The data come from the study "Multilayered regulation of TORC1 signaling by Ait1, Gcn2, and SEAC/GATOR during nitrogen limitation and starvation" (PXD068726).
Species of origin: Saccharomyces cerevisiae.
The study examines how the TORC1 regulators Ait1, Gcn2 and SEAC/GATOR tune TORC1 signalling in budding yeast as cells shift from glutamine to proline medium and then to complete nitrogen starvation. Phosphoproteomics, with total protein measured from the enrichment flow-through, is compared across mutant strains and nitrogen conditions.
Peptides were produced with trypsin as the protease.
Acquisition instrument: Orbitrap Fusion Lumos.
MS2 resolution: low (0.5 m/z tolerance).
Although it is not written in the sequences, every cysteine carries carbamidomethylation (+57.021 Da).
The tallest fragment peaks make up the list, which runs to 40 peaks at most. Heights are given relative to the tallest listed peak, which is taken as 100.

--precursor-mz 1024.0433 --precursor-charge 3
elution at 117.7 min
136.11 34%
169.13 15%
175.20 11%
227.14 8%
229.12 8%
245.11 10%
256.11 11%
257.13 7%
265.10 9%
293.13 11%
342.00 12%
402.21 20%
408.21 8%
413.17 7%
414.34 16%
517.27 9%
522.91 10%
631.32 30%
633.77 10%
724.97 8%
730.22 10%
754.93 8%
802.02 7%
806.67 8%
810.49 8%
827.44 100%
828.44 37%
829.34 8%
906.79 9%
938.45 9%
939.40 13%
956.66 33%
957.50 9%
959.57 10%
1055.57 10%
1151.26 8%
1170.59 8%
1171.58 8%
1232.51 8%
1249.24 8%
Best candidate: NNDDDDDDS[Phospho]YDEYEDDVEPVNDLNR
Confidence: 40%
Next best: NNDDDDDDSYDEY[Phospho]EDDVEPVNDLNR (35%); NNDDDDDDSY[Phospho]DEYEDDVEPVNDLNR (15%)
Positional isomers that this scan does not fully resolve.
Protein match: Probable lipase MIL1 (MIL1, P43564)
Ion assignments (first sequence): 136.11 -> immonium Y, 175.20 -> y1+, 229.12 -> b2+, 402.21 -> y3+, 414.34 -> y7++, 517.27 -> y4+, 631.32 -> y5+, 633.77 -> b11-H3PO4++, 810.49 -> y7-NH3+, 827.44 -> y7+, 828.44 -> y7+ iso1, 938.45 -> y8-H2O+, 939.40 -> y8-NH3+, 956.66 -> y8+, 957.50 -> y8+ iso1, 959.57 -> b16-H3PO4++, 1055.57 -> y9+, 1151.26 -> b10-H3PO4+, 1170.59 -> y10+